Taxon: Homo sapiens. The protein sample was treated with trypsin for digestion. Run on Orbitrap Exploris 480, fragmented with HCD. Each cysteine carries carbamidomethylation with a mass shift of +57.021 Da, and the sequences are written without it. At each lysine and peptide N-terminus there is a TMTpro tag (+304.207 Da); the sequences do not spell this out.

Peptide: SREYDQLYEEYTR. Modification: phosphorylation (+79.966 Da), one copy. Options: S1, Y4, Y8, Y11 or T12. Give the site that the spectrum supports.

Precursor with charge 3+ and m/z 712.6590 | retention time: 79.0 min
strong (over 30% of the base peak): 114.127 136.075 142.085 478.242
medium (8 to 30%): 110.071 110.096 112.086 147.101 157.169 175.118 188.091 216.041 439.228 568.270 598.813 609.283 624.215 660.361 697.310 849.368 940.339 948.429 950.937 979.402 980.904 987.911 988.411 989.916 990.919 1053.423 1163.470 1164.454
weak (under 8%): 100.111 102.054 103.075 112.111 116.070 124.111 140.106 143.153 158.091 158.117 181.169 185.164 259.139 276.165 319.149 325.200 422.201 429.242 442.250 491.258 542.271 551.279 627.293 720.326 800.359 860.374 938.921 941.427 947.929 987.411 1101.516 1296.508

It is Y8, and not Y11, that fits y3+ at 439.228, y4+ at 568.270 and b10++ at 849.368. The modification must be on Y8, not on Y4, to fit b5++ at 478.242, y6+ at 940.339 and y7+ at 1053.423. y3+ at 439.228, y4+ at 568.270 and b10++ at 849.368 will fit Y8 but will not fit T12. The modified site is Y8, giving SREYDQLY(+79.97)EEYTR.

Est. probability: 99%
Fragment annotation: 175.118 is y1+; 276.165 is y2+; 439.228 is y3+; 568.270 is y4+; 697.310 is y5+; 940.339 is y6+; 1053.423 is y7+; 1296.508 is y9+; 478.242 is b5++; 542.271 is b6++; 598.813 is b7++; 720.326 is b8++; 849.368 is b10++; 158.091 is y1-NH3+; 259.139 is y2-NH3+; 422.201 is y3-NH3+; 1163.470 is y8-H2O+; 1164.454 is y8-NH3+; 660.361 is b3-NH3+; 102.054 is immonium E; 112.086 is immonium R-NH3; 136.075 is immonium Y; 216.041 is immonium Y(ph)